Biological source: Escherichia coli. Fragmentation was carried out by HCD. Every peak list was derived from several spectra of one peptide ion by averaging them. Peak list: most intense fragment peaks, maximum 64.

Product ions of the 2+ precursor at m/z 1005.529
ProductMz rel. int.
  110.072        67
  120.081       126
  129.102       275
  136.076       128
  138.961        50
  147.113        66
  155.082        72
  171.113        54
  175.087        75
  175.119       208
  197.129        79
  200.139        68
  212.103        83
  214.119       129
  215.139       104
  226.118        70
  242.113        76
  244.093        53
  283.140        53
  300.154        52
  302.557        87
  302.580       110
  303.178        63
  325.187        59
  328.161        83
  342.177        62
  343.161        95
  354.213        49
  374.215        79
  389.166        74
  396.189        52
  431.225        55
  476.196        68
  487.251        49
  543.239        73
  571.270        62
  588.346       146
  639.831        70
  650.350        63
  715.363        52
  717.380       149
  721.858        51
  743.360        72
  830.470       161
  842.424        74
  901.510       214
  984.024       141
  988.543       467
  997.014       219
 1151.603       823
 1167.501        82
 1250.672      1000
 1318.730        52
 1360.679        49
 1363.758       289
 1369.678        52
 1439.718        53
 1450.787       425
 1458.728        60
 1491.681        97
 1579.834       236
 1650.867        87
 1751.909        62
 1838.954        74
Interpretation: KS(+43.01)TAESIVYSALETLAQR
Probability: 99%
Mods: carbamylation on S2
Cleavages seen: 14 of 17
Protein match: Small ribosomal subunit protein uS7 (rpsG, P02359)
Species: Escherichia coli
Peak assignments: 1250.672: y11, 1151.603: y10, 988.543: y9, 1450.787: y13, 1363.758: y12, 1579.834: y14, 997.014: prec-NH3^2+, 901.510: y8, 175.119: y1, 830.470: y7, 588.346: y5, 136.076: imm(Y), 215.139: int. TL, 343.161: b3-NH3, 1650.867: y15, 374.215: y3, 197.129: int. TL-H2O, 242.113: b2-NH3, 389.166: int. TAES, 842.424: b8-NH3, 543.239: b5-NH3, 743.360: b7-NH3, 303.178: y2, 1751.909: y16, 342.177: b3-H2O, 431.225: b4